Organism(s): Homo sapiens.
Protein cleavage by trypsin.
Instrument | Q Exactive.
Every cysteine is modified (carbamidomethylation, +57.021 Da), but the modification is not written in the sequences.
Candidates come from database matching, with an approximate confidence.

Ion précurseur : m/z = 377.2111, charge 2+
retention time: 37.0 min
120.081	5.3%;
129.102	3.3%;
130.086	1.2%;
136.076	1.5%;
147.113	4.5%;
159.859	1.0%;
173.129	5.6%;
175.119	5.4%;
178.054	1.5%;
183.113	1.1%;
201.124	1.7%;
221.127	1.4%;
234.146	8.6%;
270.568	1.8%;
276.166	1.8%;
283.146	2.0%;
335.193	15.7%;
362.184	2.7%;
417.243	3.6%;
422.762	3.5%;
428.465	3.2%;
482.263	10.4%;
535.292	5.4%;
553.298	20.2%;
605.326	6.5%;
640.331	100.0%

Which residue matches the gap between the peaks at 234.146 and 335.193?
Difference 101.047, in line with threonine (T) (residue mass 101.048).

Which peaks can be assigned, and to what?
147.11 (y1+), 234.15 (y2+), 335.19 (y3+), 482.26 (y4+), 553.30 (y5+), 640.33 (y6+), 201.12 (b2+), 129.10 (y1-H2O+), 130.09 (y1-NH3+), 535.29 (y5-H2O+), 183.11 (b2-H2O+), 173.13 (a2+), 120.08 (immonium F)

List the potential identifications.
LSAFTSK [99%]